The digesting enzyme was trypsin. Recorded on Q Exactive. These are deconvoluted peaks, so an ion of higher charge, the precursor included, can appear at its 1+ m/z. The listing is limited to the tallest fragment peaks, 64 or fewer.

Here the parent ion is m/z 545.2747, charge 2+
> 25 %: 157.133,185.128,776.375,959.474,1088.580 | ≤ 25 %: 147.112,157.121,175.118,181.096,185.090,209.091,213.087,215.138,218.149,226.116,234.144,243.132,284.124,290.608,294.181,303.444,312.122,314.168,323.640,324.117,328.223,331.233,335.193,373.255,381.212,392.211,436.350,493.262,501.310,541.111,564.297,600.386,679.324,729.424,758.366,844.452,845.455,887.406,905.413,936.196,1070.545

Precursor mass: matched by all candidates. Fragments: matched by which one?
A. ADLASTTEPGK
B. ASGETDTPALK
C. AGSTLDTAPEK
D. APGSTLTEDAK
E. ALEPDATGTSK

E

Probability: 0.99
Peak annotations:
m/z 147.112: y1
m/z 157.133: a2
m/z 185.090: internal-PD-CO
m/z 185.128: b2
m/z 213.087: internal-PD
m/z 215.138: internal-LE-CO
m/z 234.144: y2
m/z 243.132: internal-LE
m/z 284.124: internal-PDA
m/z 314.168: b3
m/z 335.193: y3
m/z 392.211: y4
m/z 493.262: y5
m/z 564.297: y6
m/z 679.324: y7
m/z 758.366: y8-H2O
m/z 776.375: y8
m/z 887.406: y9-H2O
m/z 905.413: y9